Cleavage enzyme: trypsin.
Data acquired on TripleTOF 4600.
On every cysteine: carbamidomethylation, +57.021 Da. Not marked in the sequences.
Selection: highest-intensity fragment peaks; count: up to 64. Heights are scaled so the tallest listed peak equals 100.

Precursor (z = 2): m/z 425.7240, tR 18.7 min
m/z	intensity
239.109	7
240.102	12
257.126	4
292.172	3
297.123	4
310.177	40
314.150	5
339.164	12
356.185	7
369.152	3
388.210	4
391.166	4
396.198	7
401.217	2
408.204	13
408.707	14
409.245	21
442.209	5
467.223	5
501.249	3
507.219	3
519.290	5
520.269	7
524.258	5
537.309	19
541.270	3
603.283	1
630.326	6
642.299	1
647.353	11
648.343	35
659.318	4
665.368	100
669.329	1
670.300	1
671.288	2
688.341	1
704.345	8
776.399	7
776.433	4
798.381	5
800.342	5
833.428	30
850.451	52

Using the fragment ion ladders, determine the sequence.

A neutral mass of 849.433 Da follows from the precursor at m/z 425.7240 with charge 2+.

Take water plus a proton (19.018) as the start and read the y series from the C-terminus:
y2 310.177: +291.159 = possibly K + Y (order not shown)
y3 409.245: +99.068 = V
y4 537.309: +128.064 = Q
y5 665.368: +128.059 = Q
Gap between the last y ion and the whole peptide (MH+): 185.07 = possibly A + N, or G + Q (order not shown)

b ladder, starting at 1.007 for a proton, read from the N-terminus:
b? 314.150: +313.143 = a stretch that the mass alone does not identify
b? 442.209: +128.059 = Q
b? 704.345: +262.136 = possibly V + Y (order not shown)
Remaining mass between the last b ion and MH+ - H2O: 128.09 = K

The complement of y 310.177 lies 163.07 from b 704.345: Y

The steps fix <185.07>QQVYK, where a mass stands for residues that they leave open.

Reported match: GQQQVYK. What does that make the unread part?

- GQ: calculated 185.080, observed 185.07
The whole peptide comes to 849.434 Da, against 849.433 measured.

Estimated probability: 99%
Peak identities:
int. QQ 257.126
b3-NH3 297.123
y2 310.177
b3 314.150
y3 409.245
b4 442.209
b5-NH3 524.258
y4 537.309
y5-NH3 648.343
y5 665.368
b6 704.345
y6-NH3 776.399
parent 850.451